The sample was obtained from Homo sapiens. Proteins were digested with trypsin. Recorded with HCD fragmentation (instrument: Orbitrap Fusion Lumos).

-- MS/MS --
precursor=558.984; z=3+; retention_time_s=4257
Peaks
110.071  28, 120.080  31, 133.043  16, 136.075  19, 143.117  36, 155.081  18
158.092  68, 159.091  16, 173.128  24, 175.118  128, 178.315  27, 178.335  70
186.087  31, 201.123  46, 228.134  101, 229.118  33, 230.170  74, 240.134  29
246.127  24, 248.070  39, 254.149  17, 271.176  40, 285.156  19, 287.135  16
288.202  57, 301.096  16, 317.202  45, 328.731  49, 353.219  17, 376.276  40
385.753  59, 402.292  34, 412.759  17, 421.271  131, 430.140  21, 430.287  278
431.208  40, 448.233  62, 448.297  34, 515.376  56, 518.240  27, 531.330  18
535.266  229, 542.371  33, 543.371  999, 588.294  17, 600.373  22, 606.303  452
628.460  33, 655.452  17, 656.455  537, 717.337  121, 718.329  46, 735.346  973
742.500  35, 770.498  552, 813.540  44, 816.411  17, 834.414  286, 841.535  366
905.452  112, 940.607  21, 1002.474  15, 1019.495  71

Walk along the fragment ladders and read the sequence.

Precursor m/z 558.984 at 3+ works out to 1673.930 Da neutral mass.

From the C-terminus, the y series, with water plus one proton (19.018) as its origin:
y1 175.118: +156.100 = R
y2 288.202: +113.084 = L/I
y3 448.233: +160.031 = C(+57.02)
y4 535.266: +87.033 = S
y5 606.303: +71.037 = A
y6 735.346: +129.043 = E
y7 834.414: +99.068 = V
y8 905.452: +71.038 = A
y9 1019.495: +114.043 = N
Whole peptide (MH+) minus the last y ion: 655.44 = a stretch that the mass alone does not identify

b series | from N-terminus | start H+ (1.007):
b1 317.202: +316.195 = S with the terminal +229.16
b2 430.287: +113.085 = L/I
b3 543.371: +113.084 = L/I
b4 656.455: +113.084 = L/I
b5 770.498: +114.043 = N
b6 841.535: +71.037 = A
b7 940.607: +99.072 = V

Answer: the peptide is (+229.16)-SLLINAVEASC(+57.02)IR, with calculated mass 1673.934 Da. The masses do not tell L from I, so that choice is not read from the ladders.

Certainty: 99%
Fragment assignments: 175.118 -> y1+, 288.202 -> y2+, 448.233 -> y3+, 535.266 -> y4+, 606.303 -> y5+, 735.346 -> y6+, 834.414 -> y7+, 905.452 -> y8+, 1019.495 -> y9+, 317.202 -> b1+, 430.287 -> b2+, 543.371 -> b3+, 656.455 -> b4+, 770.498 -> b5+, 841.535 -> b6+, 940.607 -> b7+, 158.092 -> y1-NH3+, 271.176 -> y2-NH3+, 431.208 -> y3-NH3+, 518.240 -> y4-NH3+, 588.294 -> y5-H2O+, 717.337 -> y6-H2O+, 816.411 -> y7-H2O+, 1002.474 -> y9-NH3+, 402.292 -> a2+, 515.376 -> a3+, 628.460 -> a4+, 742.500 -> a5+, 813.540 -> a6+, 186.087 -> internal-NA, 201.123 -> internal-VE-CO, 228.134 -> internal-IN, 229.118 -> internal-VE, 248.070 -> internal-SC(+57.02), 285.156 -> internal-NAV, 133.043 -> Imm-C(cam), 230.170 -> cleaved tag